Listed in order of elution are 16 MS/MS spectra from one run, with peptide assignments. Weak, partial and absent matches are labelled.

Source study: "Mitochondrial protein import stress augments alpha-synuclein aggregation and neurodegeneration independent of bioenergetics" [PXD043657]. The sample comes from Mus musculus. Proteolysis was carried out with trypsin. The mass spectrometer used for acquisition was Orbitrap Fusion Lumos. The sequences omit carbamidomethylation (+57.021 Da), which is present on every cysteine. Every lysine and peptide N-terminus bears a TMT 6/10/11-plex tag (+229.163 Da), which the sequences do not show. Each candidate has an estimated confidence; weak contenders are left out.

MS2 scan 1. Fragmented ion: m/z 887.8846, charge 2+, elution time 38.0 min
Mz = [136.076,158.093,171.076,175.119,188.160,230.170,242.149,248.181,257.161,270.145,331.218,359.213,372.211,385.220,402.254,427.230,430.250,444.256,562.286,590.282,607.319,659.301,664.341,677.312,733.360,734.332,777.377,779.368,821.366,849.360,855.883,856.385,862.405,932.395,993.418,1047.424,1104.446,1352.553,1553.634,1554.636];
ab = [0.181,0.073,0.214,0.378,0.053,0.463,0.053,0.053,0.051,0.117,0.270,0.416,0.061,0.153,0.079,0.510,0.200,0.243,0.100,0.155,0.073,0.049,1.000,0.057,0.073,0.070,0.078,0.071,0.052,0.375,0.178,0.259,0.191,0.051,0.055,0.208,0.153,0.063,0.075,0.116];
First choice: EACSGDM[Oxidation]DGYP[Oxidation]GVR
Probability: 0.75
Other possibilities: something else (confidence 0.25)
Explained peaks: 175.119 = y1, 444.256 = y4, 607.319 = y5, 664.341 = y6, 779.368 = y7, 359.213 = b1, 430.250 = b2, 590.282 = b3, 677.312 = b4, 734.332 = b5, 849.360 = b6, 158.093 = y1-17, 257.161 = y2-17, 427.230 = y4-17, 862.405 = y8-64, 1352.553 = y13-64, 659.301 = b4-18, 932.395 = b7-64, 1047.424 = b8-64, 1104.446 = b9-64, 331.218 = a1, 402.254 = a2, 562.286 = a3, 821.366 = a6, 855.883 = p-64^2+, 171.076 = internal-P[Oxidation]G, 270.145 = internal-P[Oxidation]GV, 136.076 = imm(Y), 230.170 = whole tag, 856.385 = p-64^2+ M+1

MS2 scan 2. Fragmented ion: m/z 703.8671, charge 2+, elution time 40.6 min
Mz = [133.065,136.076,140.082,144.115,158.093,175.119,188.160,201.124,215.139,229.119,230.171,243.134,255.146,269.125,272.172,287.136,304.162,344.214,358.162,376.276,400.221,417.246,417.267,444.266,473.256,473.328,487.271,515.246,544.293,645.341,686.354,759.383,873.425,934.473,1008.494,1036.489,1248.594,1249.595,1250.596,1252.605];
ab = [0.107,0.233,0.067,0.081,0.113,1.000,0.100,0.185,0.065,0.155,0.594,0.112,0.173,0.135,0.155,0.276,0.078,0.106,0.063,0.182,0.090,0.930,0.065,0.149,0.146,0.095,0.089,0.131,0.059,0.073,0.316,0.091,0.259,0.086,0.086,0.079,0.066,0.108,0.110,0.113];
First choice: NEATGGNYVPR
Probability: 0.99
Explained peaks: 175.119 = y1, 272.172 = y2, 934.473 = y9, 344.214 = b1, 473.256 = b2, 544.293 = b3, 645.341 = b4, 759.383 = b6, 873.425 = b7, 1036.489 = b8, 158.093 = y1-17, 255.146 = y2-17, 1008.494 = a8, 287.136 = internal-ATGG, 136.076 = imm(Y), 230.171 = whole tag

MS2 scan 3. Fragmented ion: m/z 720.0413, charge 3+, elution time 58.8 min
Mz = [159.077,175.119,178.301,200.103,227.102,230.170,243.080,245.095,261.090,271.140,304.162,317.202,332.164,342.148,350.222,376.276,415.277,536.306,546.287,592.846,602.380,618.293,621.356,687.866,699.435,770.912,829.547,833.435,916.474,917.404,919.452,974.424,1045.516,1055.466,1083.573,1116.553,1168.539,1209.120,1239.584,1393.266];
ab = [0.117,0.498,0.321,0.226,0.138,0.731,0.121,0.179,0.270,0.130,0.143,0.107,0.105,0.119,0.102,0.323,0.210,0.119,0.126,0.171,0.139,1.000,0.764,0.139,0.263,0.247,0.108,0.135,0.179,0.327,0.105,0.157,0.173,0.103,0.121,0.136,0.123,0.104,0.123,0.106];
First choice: SEGDPSN[Deamidated]GPEELPSRK
Probability: 0.90
Explained peaks: 376.276 = y1, 829.547 = y5, 415.277 = y5^2+, 592.846 = y8^2+, 621.356 = y9^2+, 770.912 = y12^2+, 317.202 = b1, 618.293 = b4, 917.404 = b7, 974.424 = b8, 602.380 = y3-17, 699.435 = y4-17, 350.222 = y4-17^2+, 227.102 = internal-PE, 230.170 = whole tag

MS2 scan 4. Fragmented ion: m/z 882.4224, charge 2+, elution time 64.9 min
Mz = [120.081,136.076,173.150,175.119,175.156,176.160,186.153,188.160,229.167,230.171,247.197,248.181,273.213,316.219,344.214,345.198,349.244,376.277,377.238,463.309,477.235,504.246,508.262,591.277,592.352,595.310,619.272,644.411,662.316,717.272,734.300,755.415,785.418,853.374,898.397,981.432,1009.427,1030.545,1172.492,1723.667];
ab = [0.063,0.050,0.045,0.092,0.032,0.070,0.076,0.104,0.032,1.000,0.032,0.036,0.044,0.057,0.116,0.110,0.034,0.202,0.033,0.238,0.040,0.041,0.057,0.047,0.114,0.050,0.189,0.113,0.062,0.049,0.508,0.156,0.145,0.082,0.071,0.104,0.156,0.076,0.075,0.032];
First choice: NCN[Deamidated]DFQYESK
Probability: 0.98
Explained peaks: 376.277 = y1, 463.309 = y2, 592.352 = y3, 755.415 = y4, 1030.545 = y6, 344.214 = b1, 504.246 = b2, 619.272 = b3, 734.300 = b4, 1009.427 = b6, 1172.492 = b7, 717.272 = b4-17, 316.219 = a1, 591.277 = a3, 981.432 = a6, 120.081 = imm(F), 136.076 = imm(Y), 230.171 = whole tag

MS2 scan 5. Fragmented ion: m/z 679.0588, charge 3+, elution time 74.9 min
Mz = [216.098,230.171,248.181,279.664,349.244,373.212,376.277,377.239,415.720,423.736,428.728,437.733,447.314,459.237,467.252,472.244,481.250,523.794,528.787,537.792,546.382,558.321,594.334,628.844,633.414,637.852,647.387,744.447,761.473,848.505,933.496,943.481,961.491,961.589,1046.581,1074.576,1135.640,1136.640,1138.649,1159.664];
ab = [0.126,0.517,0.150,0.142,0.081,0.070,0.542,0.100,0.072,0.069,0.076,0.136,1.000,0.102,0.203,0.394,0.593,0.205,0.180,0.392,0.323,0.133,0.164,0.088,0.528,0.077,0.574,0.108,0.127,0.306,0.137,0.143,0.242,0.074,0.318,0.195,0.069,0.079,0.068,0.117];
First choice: RGN[Deamidated]NTTSLLSQSVAK
Probability: 0.95
Explained peaks: 376.277 = y1, 447.314 = y2, 546.382 = y3, 633.414 = y4, 761.473 = y5, 848.505 = y6, 961.589 = y7, 558.321 = b3, 279.664 = b3^2+, 437.733 = b6^2+, 961.491 = b7, 481.250 = b7^2+, 1074.576 = b8, 537.792 = b8^2+, 594.334 = b9^2+, 637.852 = b10^2+, 744.447 = y5-17, 428.728 = b6-18^2+, 943.481 = b7-18, 472.244 = b7-18^2+, 528.787 = b8-18^2+, 628.844 = b10-18^2+, 933.496 = a7, 1046.581 = a8, 216.098 = internal-NT, 230.171 = whole tag

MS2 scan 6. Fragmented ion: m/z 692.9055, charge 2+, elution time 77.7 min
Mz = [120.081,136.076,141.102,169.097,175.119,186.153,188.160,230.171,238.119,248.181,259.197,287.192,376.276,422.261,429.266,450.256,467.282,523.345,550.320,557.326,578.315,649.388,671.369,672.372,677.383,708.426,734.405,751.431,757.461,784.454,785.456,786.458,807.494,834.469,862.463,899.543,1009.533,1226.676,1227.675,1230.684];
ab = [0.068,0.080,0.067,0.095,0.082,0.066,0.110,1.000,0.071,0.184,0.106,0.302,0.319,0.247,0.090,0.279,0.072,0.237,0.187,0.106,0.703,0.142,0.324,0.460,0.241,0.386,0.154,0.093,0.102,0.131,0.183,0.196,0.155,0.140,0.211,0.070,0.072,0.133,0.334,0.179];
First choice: GYQVGQFK
Probability: 0.99
Explained peaks: 376.276 = y1, 523.345 = y2, 708.426 = y4, 807.494 = y5, 287.192 = b1, 450.256 = b2, 578.315 = b3, 677.383 = b4, 734.405 = b5, 862.463 = b6, 1009.533 = b7, 259.197 = a1, 422.261 = a2, 550.320 = a3, 649.388 = a4, 834.469 = a6, 120.081 = imm(F), 136.076 = imm(Y), 230.171 = whole tag

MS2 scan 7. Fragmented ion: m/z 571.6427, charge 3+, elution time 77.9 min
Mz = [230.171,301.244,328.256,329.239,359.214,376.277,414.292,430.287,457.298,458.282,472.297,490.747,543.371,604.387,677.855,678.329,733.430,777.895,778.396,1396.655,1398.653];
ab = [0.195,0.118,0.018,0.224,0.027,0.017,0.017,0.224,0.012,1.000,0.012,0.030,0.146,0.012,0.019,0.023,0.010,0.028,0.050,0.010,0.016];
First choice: EIGQSVDEVEK and a sodium ion in place of a proton (+21.982 Da), position not fixed by the fragments
Probability: 0.40
Other possibilities: something else (confidence 0.60)
Explained peaks: 376.277 = y1, 604.387 = y3, 733.430 = y4, 677.855 = y10^2+, 359.214 = b1, 472.297 = b2, 230.171 = whole tag

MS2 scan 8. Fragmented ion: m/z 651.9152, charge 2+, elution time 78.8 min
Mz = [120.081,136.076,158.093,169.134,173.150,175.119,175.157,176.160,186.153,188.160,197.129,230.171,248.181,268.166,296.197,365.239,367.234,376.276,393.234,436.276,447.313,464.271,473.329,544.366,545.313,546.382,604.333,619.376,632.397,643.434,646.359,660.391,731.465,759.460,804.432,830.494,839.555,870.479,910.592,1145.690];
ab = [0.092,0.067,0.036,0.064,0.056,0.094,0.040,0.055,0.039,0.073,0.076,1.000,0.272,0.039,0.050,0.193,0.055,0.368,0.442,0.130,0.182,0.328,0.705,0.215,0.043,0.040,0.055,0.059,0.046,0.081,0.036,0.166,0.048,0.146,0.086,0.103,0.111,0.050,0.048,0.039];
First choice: YAPVVAPK
Probability: 0.99
Explained peaks: 376.276 = y1, 473.329 = y2, 544.366 = y3, 643.434 = y4, 839.555 = y6, 910.592 = y7, 393.234 = b1, 464.271 = b2, 660.391 = b4, 759.460 = b5, 830.494 = b6, 365.239 = a1, 436.276 = a2, 632.397 = a4, 731.465 = a5, 169.134 = internal-PV-28, 197.129 = internal-PV, 268.166 = internal-APV, 296.197 = internal-PVV, 367.234 = internal-APVV, 136.076 = imm(Y), 230.171 = whole tag

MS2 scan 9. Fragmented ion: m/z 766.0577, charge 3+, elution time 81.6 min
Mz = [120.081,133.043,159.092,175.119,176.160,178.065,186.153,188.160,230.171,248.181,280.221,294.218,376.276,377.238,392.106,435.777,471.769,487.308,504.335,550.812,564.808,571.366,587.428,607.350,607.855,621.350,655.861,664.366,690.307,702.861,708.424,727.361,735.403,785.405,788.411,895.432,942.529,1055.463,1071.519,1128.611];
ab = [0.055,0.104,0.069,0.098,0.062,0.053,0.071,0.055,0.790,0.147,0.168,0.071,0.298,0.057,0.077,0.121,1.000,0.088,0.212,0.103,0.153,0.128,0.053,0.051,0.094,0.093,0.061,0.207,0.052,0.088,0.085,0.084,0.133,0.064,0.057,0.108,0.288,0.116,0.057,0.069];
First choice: KEED[Dehydrated]WICCACQK
Probability: 0.45
Other possibilities: KE[Dehydrated]EDWICCACQK (confidence 0.20); KEE[Dehydrated]DWICCACQK (confidence 0.20)
The fragments leave the site open.
Explained peaks for the leading candidate: 376.276 = y1, 504.335 = y2, 664.366 = y3, 735.403 = y4, 895.432 = y5, 1055.463 = y6, 587.428 = b1, 294.218 = b1^2+, 942.529 = b4, 471.769 = b4^2+, 1128.611 = b5, 564.808 = b5^2+, 621.350 = b6^2+, 487.308 = y2-17, 392.106 = internal-CCA, 133.043 = imm(C(cam)), 159.092 = imm(W), 230.171 = whole tag

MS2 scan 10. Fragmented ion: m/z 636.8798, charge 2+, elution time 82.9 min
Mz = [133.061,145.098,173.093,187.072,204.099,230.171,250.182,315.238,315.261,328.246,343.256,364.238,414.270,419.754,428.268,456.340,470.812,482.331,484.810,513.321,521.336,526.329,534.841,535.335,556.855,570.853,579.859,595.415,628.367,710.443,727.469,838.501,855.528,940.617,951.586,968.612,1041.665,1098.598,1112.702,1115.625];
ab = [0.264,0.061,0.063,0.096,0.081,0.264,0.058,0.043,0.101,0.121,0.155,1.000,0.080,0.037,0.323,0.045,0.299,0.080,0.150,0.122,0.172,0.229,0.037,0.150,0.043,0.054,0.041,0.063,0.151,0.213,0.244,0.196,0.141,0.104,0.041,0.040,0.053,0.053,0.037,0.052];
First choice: LRLDQLTAN
Probability: 0.99
Explained peaks: 133.061 = y1, 204.099 = y2, 343.256 = b1, 727.469 = b4, 364.238 = b4^2+, 855.528 = b5, 428.268 = b5^2+, 968.612 = b6, 484.810 = b6^2+, 535.335 = b7^2+, 570.853 = b8^2+, 187.072 = y2-17, 482.331 = b2-17, 595.415 = b3-17, 710.443 = b4-17, 838.501 = b5-17, 419.754 = b5-17^2+, 951.586 = b6-17, 526.329 = b7-18^2+, 315.261 = a1, 940.617 = a6, 628.367 = p-17^2+, 145.098 = internal-TA-28, 173.093 = internal-TA, 230.171 = whole tag

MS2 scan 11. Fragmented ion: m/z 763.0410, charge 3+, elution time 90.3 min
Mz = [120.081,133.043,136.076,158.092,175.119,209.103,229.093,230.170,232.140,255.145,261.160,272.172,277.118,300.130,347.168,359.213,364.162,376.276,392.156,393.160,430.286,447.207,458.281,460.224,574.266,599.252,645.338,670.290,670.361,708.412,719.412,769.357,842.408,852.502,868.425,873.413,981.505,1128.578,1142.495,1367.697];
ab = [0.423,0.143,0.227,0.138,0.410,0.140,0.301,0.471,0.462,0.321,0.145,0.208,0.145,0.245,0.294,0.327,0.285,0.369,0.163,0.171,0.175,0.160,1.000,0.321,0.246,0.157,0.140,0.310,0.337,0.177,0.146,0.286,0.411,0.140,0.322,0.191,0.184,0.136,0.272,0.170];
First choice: EVPDGDCRFLVVAHDDGR isolated at M+1
Probability: 0.90
Explained peaks: 175.119 = y1, 232.140 = y2, 347.168 = y3, 599.252 = y5, 300.130 = y5^2+, 670.290 = y6, 769.357 = y7, 868.425 = y8, 981.505 = y9, 1128.578 = y10, 359.213 = b1, 458.281 = b2, 670.361 = b4, 842.408 = b6, 158.092 = y1-17, 430.286 = a2, 209.103 = internal-AH, 261.160 = internal-FL, 120.081 = imm(F), 133.043 = imm(C(cam)), 230.170 = whole tag

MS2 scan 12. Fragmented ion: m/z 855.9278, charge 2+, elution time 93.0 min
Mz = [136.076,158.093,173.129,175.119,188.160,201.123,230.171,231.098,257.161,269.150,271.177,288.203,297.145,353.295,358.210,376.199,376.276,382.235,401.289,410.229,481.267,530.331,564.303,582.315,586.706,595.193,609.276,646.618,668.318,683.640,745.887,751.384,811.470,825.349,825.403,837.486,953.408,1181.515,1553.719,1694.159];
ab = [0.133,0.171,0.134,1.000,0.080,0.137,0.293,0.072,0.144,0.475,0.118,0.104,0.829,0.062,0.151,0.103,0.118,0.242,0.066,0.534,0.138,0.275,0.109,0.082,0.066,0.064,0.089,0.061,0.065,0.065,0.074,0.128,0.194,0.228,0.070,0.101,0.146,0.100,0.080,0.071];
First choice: DM[Dioxidation]TSEQLDEILR
Probability: 0.85
Other possibilities: something else (confidence 0.15)
Explained peaks: 175.119 = y1, 288.203 = y2, 401.289 = y3, 530.331 = y4, 609.276 = b3, 825.349 = b5, 953.408 = b6, 1181.515 = b8, 158.093 = y1-17, 271.177 = y2-17, 230.171 = whole tag

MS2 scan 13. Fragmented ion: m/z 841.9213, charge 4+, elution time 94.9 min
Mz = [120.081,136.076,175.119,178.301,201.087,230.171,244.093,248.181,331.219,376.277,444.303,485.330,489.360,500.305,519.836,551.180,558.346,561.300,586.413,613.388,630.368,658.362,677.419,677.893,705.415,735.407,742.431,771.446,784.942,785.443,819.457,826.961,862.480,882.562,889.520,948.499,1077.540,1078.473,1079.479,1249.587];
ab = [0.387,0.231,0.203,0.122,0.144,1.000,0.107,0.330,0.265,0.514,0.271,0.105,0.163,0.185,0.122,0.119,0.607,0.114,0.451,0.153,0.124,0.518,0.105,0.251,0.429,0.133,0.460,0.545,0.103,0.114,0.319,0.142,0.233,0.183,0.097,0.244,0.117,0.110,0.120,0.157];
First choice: TLNFNEEGDAEEAM[Oxidation]VDNW[Oxidation]RPAQPLK
Probability: 0.70
Other possibilities: something else (confidence 0.30)
Explained peaks: 376.277 = y1, 489.360 = y2, 586.413 = y3, 882.562 = y6, 519.836 = y7^2+, 677.893 = y9^2+, 735.407 = y10^2+, 784.942 = y11^2+, 331.219 = b1, 444.303 = b2, 558.346 = b3, 705.415 = b4, 819.457 = b5, 948.499 = b6, 1077.540 = b7, 1249.587 = b9, 677.419 = a4, 201.087 = internal-AE, 244.093 = internal-NE, 120.081 = imm(F), 230.171 = whole tag, 785.443 = y11^2+ M+1

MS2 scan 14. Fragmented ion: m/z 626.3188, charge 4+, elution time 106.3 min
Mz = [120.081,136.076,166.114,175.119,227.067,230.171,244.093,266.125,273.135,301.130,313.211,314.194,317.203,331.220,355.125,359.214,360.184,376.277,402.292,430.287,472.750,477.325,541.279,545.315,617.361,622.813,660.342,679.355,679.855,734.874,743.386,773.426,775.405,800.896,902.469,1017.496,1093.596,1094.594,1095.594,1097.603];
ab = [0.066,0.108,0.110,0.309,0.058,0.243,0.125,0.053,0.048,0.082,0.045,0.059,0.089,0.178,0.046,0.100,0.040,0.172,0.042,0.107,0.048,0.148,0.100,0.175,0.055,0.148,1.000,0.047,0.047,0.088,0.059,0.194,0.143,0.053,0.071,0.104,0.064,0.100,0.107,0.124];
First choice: SIDDLEDQLYHQLEQN[Deamidated]RR
Probability: 0.99
Explained peaks: 175.119 = y1, 331.220 = y2, 166.114 = y2^2+, 472.750 = y7^2+, 541.279 = y8^2+, 622.813 = y9^2+, 679.355 = y10^2+, 743.386 = y11^2+, 800.896 = y12^2+, 317.203 = b1, 430.287 = b2, 545.315 = b3, 660.342 = b4, 773.426 = b5, 902.469 = b6, 1017.496 = b7, 313.211 = y2-18, 314.194 = y2-17, 734.874 = y11-17^2+, 402.292 = a2, 244.093 = internal-DQ, 266.125 = internal-HQ, 273.135 = internal-YH-28, 301.130 = internal-YH, 136.076 = imm(Y), 230.171 = whole tag, 679.855 = y10^2+ M+1

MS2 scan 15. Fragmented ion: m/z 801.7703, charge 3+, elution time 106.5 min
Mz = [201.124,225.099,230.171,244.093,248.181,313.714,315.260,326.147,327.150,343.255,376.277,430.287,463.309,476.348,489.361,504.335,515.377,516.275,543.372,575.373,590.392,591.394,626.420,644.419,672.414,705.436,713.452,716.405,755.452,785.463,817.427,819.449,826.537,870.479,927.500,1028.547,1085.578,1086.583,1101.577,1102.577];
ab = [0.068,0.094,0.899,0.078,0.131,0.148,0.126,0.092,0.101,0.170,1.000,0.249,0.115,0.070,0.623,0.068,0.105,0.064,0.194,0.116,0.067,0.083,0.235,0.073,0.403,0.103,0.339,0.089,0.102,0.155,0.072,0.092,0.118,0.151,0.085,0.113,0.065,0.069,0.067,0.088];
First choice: ISIEM[Oxidation]N[Deamidated]GTLEDQLSHLK
Probability: 0.85
Other possibilities: something else (confidence 0.15)
Explained peaks: 376.277 = y1, 489.361 = y2, 626.420 = y3, 313.714 = y3^2+, 713.452 = y4, 826.537 = y5, 343.255 = b1, 430.287 = b2, 543.372 = b3, 672.414 = b4, 819.449 = b5, 755.452 = b5-64, 870.479 = b6-64, 927.500 = b7-64, 1028.547 = b8-64, 315.260 = a1, 515.377 = a3, 644.419 = a4, 201.124 = internal-SI, 225.099 = internal-SH, 244.093 = internal-DQ, 230.171 = whole tag

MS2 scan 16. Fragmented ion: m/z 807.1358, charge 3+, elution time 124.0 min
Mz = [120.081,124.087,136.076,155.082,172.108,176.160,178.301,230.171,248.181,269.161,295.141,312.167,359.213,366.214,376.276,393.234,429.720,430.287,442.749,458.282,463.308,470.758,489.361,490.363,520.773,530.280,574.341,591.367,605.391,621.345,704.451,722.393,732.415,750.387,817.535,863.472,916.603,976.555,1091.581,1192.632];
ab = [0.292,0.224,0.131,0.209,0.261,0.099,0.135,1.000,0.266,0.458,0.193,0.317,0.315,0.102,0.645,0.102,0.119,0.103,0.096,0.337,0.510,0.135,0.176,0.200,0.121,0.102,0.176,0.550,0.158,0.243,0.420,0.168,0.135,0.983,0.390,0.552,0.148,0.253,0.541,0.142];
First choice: EVYELLDTPGRVLLQSK isolated at M+1
Probability: 0.90
Explained peaks: 376.276 = y1, 463.308 = y2, 591.367 = y3, 704.451 = y4, 817.535 = y5, 916.603 = y6, 359.213 = b1, 458.282 = b2, 621.345 = b3, 750.387 = b4, 863.472 = b5, 976.555 = b6, 1091.581 = b7, 1192.632 = b8, 574.341 = y3-17, 430.287 = a2, 722.393 = a4, 155.082 = internal-PG, 136.076 = imm(Y), 230.171 = whole tag